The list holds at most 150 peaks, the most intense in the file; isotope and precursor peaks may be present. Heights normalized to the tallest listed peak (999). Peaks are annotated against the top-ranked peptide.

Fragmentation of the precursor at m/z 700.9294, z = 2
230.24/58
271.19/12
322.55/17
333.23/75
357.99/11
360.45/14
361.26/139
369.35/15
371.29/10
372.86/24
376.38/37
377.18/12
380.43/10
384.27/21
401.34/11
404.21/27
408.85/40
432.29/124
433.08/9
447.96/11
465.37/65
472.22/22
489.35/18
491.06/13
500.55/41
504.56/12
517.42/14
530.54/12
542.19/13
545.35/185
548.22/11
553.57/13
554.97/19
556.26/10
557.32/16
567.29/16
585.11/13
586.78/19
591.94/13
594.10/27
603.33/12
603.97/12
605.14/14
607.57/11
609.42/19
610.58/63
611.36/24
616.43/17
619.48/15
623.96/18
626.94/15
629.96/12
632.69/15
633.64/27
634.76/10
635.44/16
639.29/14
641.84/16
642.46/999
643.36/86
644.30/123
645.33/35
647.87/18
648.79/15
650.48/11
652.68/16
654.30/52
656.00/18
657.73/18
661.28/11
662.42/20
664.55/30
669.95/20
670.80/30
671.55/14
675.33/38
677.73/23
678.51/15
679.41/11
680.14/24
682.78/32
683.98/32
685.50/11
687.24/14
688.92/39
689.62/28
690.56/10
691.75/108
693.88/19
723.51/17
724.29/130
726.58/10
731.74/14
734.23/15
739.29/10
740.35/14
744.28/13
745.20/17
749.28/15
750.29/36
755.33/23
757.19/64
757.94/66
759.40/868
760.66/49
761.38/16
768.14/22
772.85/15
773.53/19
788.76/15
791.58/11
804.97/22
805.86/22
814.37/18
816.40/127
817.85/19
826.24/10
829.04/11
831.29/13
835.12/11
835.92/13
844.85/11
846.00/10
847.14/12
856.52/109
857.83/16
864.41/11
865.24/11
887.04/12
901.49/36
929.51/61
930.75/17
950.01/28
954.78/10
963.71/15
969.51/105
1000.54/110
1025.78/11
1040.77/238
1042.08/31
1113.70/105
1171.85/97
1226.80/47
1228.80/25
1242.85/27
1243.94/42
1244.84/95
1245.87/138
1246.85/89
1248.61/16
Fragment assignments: 472.22 = y4 | 642.46 = y6 | 856.52 = y8 | 969.51 = y9 | 1040.77 = y10 | 361.26 = b1 | 432.29 = b2 | 545.35 = b3 | 644.30 = b4 | 759.40 = b5 | 816.40 = b6 | 929.51 = b7 | 1000.54 = b8 | 1113.70 = b9 | 1226.80 = b10 | 384.27 = y3-17 | 333.23 = a1 | 404.21 = a2 | 901.49 = a7 | 691.75 = prec-18^2+ | 643.36 = y6 M+1 | 645.33 = b4 M+1
Best candidate: [TMT6plex]-MALVDGLALLR [very strong, 99%]
Modified residues: a TMT 6/10/11-plex tag on the N-terminus; Elemental formula: C60[13C]4H114N15[15N]O16S; Share of listed intensity explained: 56%; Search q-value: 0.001; Protein match: Cullin-associated NEDD8-dissociated protein 1 (PAPYR_1660, A0ABQ8UUC3); Position in protein: 409-419; Neutral mass: 1399.844 Da; Order not fixed by the main ion series: none

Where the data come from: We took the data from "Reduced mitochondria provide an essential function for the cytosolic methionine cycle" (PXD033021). Organism of origin: Paratrimastix pyriformis. Experimental condition: material: cells; tmt channels: differential centrifugation subcellular fractions (LOPIT). Proteins were digested with trypsin. Fragmentation: CID; instrument: Orbitrap Fusion. The fragment scans are low resolution (about ±0.5 m/z).